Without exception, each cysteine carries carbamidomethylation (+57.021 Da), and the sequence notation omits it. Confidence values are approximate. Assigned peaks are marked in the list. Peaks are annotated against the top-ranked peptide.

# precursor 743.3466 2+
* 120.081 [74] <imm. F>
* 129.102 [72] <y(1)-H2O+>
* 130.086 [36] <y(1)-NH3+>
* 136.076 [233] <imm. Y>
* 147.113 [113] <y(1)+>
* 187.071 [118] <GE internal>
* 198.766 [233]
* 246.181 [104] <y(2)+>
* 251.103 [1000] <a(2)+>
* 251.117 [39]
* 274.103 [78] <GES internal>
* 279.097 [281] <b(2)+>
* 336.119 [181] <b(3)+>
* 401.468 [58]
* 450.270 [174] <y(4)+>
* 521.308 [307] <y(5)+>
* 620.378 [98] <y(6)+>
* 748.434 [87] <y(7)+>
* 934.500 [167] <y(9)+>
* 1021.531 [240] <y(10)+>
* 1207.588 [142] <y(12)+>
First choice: DYGESGEQVAGFVK 99%
Elemental formula: C65H96N16O24
Monoisotopic mass: 1484.6783 Da
Precursor mass error: +0.2 ppm
Intensity explained: 91%
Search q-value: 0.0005
Source protein: Carboxypeptidase (Ctsa, A6JXC2)
Location: 442-455
Neutral mass: 1484.679 Da

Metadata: Sample from Rattus norvegicus. Experimental condition: method: nanoLC-MS/MS, data-dependent acquisition, label-free. Digestion enzyme: trypsin.